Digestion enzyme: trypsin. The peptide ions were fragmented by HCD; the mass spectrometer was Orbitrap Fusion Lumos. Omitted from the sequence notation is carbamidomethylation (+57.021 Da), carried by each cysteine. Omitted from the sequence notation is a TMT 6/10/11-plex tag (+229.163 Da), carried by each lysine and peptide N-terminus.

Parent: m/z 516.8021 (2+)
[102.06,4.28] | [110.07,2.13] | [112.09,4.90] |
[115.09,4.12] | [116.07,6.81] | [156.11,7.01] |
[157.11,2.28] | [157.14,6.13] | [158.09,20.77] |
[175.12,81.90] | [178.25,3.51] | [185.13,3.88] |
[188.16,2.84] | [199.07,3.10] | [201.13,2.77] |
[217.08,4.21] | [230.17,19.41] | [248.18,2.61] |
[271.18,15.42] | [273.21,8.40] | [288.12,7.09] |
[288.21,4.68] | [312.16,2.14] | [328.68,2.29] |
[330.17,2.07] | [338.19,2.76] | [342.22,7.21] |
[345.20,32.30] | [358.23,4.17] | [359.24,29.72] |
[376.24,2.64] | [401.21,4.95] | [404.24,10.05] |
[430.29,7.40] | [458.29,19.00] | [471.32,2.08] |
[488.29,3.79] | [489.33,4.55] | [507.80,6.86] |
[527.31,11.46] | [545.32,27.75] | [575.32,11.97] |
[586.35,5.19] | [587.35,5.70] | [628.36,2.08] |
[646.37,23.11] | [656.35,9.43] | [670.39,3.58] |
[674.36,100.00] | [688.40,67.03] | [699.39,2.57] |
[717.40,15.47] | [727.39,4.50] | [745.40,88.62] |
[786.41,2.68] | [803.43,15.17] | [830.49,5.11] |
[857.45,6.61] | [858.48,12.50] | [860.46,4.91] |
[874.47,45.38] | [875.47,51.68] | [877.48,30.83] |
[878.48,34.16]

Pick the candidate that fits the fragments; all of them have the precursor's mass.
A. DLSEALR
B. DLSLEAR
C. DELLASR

It's A: DLSEALR. The b and y ions that match come to 12 for A, 8 for B and 4 for C.

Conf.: 99%
Fragment annotation: 102.06: imm(E), 112.09: imm(R-NH3), 157.11: y1-H2O, 157.14: internal AL-CO, 158.09: y1-NH3, 175.12: y1, 185.13: internal AL, 199.07: internal SE-H2O, 201.13: internal LS, 217.08: internal SE, 230.17: intact tag, 271.18: y2-NH3, 288.12: internal SEA, 288.21: y2, 312.16: internal LSE-H2O, 330.17: internal LSE, 342.22: y3-NH3, 345.20: b1, 359.24: y3, 401.21: internal LSEA, 430.29: a2, 458.29: b2, 488.29: y4, 507.80: precursor-H2O++, 527.31: b3-H2O, 545.32: b3, 575.32: y5, 646.37: a4, 656.35: b4-H2O, 670.39: y6-H2O, 674.36: b4, 688.40: y6, 717.40: a5, 727.39: b5-H2O, 745.40: b5, 830.49: a6, 858.48: b6